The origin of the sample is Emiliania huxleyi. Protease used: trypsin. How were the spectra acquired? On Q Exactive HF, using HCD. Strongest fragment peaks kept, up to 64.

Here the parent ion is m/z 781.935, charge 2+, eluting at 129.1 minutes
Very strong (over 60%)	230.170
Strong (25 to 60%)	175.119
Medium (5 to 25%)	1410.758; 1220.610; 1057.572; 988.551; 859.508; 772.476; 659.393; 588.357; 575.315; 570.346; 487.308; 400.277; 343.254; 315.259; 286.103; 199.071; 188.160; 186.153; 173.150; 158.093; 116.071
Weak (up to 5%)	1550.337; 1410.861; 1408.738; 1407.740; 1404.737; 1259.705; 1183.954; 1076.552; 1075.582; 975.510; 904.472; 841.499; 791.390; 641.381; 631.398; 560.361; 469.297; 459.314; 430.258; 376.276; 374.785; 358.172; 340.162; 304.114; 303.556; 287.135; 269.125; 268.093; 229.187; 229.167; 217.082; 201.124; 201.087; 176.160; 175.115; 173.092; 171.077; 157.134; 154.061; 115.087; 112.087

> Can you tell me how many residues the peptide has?
It contains 13 residues.

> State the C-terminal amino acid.
Arginine, written R.

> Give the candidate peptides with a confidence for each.
[TMT6plex]-LGSTALSESLAER 0.99

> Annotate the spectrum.
230.170 (cleaved tag), 175.119 (y1), 575.315 (y5), 315.259 (a1), 659.393 (b5), 343.254 (b1), 772.476 (b6), 487.308 (b3), 158.093 (y1-NH3), 588.357 (b4), 400.277 (b2), 988.551 (b8), 570.346 (b4-H2O), 1220.610 (y12), 286.103 (int(SES-H2O)), 1057.572 (b9-H2O), 199.071 (int(SE-H2O)), 859.508 (b7), 217.082 (int(SE)), 201.087 (int(AE)), 358.172 (y3-NH3), 459.314 (a3), 560.361 (a4), 975.510 (y9), 904.472 (y8), 1075.582 (b9), 841.499 (b7-H2O), 201.124 (int(LS)), 791.390 (y7), 173.092 (int(TA)), 287.135 (y2-NH3), 631.398 (a5), 112.087 (immonium R-NH3), 1076.552 (y10), 304.114 (int(SES)), 641.381 (b5-H2O), 469.297 (b3-H2O), 1259.705 (b11)

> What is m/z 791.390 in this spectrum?
You are looking at y7 at m/z 791.390, which corresponds to the last 7 residues (SESLAER), charge 1+.